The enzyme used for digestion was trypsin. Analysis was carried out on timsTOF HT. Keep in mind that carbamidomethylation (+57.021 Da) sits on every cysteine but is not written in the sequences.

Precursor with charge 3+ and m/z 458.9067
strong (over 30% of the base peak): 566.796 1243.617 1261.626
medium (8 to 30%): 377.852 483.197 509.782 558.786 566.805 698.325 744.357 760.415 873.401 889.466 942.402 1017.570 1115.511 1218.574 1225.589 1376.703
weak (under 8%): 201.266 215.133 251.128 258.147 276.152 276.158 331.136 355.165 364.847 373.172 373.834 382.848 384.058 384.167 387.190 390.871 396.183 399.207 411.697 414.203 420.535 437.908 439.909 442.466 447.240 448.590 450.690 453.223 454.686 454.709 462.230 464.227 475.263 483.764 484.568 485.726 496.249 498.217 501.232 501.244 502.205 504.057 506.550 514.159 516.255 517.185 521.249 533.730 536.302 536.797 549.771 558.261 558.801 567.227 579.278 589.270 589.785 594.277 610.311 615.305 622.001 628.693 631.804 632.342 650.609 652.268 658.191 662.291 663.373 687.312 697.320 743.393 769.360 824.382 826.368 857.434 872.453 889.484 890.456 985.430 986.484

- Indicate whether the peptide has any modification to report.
  Nope.

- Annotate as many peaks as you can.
  y2 +EK 276.158
y6 760.415
y7 +E 889.466
y8 +K 1017.570
y9²⁺ +D 566.796
y10 +E 1261.626
b5 615.305
b7 +NK 857.434
b8 +E 986.484
y2-H2O 258.147
y4-NH3²⁺ 251.128
y6-NH3 743.393
y7-NH3 872.453
y10-H2O 1243.617
internal EDK-H2O 355.165
internal EDK 373.172
internal ENKE 501.232

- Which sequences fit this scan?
  IEDKENKEIEK
Estimated confidence: secure, 99%

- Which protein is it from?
  Glycine--tRNA ligase (glyQS, A0A3M7TDB9), residues 113 to 123.

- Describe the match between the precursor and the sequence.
  m/z calculated: 458.9086. Resulting error: -4.0 ppm.

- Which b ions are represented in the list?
  b5, b7 and b8.

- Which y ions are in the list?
  y2, y6, y7, y8, y9 and y10.